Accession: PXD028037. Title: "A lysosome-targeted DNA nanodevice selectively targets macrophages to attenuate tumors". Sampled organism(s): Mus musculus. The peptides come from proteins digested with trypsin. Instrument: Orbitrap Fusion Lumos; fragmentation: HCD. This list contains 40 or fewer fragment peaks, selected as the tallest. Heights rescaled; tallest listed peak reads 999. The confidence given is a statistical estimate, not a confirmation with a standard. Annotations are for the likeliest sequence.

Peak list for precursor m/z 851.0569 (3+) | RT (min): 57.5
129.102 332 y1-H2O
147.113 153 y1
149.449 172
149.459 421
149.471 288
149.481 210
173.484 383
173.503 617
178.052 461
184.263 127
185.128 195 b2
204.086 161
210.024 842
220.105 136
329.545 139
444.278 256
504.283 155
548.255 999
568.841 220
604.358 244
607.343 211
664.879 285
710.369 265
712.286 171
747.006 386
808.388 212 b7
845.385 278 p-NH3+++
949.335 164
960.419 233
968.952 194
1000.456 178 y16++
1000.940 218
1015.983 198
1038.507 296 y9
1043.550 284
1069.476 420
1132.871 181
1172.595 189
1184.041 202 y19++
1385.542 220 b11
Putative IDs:
  LAETHQQEC(cam)C(cam)QKFEQLSESAK 90%
PTMs: carbamidomethylation on C9 and carbamidomethylation on C10 | Calculated monoisotopic mass: 2550.1479 Da | Backbone bonds with an ion: 6 of 20 | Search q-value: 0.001